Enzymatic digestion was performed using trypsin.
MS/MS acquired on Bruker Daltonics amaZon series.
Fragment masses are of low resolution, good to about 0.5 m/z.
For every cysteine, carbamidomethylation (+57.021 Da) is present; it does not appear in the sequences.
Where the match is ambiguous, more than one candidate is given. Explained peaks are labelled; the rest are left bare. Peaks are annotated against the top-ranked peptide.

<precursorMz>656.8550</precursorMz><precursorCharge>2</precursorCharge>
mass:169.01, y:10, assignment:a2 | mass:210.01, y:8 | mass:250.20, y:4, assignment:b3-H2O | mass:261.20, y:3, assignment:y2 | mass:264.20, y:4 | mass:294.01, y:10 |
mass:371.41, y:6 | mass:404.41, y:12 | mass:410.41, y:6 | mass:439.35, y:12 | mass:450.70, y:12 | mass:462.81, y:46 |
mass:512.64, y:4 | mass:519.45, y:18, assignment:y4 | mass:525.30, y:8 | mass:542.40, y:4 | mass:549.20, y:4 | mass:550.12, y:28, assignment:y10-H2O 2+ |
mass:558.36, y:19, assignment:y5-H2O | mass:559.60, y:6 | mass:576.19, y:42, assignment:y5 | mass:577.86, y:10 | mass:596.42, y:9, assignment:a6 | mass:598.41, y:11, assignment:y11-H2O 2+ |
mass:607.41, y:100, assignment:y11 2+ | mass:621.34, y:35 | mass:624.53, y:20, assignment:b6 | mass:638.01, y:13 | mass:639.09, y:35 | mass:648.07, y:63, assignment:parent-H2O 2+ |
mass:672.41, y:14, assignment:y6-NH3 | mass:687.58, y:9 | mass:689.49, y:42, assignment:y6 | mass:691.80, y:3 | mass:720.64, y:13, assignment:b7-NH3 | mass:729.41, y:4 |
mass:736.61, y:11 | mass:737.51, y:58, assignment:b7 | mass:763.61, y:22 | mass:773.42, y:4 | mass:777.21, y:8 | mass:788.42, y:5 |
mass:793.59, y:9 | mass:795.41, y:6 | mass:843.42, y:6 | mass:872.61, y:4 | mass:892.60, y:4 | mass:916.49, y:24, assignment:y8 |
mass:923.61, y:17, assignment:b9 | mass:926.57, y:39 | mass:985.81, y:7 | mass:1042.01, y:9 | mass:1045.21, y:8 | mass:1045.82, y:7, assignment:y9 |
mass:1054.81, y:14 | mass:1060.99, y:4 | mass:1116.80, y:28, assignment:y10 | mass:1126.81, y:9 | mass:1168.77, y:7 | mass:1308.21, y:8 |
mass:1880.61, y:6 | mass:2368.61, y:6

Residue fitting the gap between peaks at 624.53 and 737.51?
The gap amounts to 112.98; the matching residue is leucine or isoleucine (L/I) at residue mass 113.08.

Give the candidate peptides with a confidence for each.
VPAENIIGEENK
Confidence: firm, 99%